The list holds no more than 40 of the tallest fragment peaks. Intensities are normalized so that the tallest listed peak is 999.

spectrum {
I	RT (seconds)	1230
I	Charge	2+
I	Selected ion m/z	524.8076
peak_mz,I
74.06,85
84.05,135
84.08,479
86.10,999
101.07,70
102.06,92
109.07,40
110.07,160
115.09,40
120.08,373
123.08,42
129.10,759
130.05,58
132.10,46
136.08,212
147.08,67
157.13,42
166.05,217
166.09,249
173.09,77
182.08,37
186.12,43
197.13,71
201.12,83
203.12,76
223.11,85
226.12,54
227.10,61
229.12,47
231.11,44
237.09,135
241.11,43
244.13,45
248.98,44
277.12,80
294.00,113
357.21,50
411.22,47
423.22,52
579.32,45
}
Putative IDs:
1) LDKIKDIGF (0.99)
Modified residues: none
Elemental formula: C49H81N11O14
Monoisotopic mass: 1047.5964 Da
Intensity explained: 44%
Bonds covered: 5 of 8
Protein: DNA-directed RNA polymerase subunit beta' (rpoC, A0A0K2G9J9)
Protein's organism: Nitrospira moscoviensis
Precursor neutral mass: 1047.601 Da
Peak annotations:
  84.08 imm K-NH3
  86.10 imm L/I
  120.08 imm F
  166.09 y1
  201.12 a2
  223.11 y2
  229.12 b2
  357.21 b3
  579.32 y5

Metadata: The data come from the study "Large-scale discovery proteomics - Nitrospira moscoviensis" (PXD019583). Sampled organism(s): Nitrospira moscoviensis. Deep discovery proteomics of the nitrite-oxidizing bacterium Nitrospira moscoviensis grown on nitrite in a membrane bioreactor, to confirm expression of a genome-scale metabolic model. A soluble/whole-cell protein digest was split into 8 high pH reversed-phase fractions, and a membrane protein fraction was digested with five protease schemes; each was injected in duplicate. The protease used was chymotrypsin. The data come from Q Exactive.